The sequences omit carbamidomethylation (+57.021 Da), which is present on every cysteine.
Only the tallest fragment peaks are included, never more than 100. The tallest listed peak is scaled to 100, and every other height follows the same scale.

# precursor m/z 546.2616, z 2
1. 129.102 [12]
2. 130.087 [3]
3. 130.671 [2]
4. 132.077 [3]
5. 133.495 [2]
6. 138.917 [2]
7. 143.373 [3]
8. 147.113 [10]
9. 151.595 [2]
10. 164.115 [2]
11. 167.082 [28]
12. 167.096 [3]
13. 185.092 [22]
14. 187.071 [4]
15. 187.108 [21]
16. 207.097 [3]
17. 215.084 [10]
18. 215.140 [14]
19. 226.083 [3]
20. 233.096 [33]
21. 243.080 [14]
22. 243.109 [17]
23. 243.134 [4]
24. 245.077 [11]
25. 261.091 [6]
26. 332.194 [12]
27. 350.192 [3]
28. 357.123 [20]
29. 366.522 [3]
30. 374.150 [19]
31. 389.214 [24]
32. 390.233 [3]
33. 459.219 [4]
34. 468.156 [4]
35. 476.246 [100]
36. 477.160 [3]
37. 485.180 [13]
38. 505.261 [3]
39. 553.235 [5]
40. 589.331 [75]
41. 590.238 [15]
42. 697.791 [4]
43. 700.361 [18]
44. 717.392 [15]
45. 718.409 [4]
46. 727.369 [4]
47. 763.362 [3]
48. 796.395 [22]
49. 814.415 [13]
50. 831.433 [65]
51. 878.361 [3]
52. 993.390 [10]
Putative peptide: EMNQLSGGQK
Match confidence: very high
Modified residues: none
Elemental formula: C43H74N14O17S
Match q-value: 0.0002
Fragment annotation: y5 = 476.246, y6 = 589.331, y8 = 831.433, a2 = 233.096, y4 = 389.214, b3-H2O = 357.123, int. MNQ = 374.150, y7-NH3 = 700.361, int. NQ = 243.109, y7 = 717.392, b2-H2O = 243.080, y8-NH3 = 814.415, b4-H2O = 485.180, y3 = 332.194, y1-H2O = 129.102, y1 = 147.113, b2 = 261.091, y5-NH3 = 459.219, y1-NH3 = 130.087, y7-H2O++ = 350.192

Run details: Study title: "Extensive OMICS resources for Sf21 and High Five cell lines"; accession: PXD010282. The study covers Spodoptera frugiperda and Trichoplusia ni. Sample conditions: strain: High Five; material: cells; extract: tryptic peptides, high pH reversed-phase prefractionated; method: MaxQuant Andromeda peak list, HCD FTMS. Digested with trypsin. Peaks come from MaxQuant's processed lists, in which most multiply charged fragments are given as 1+.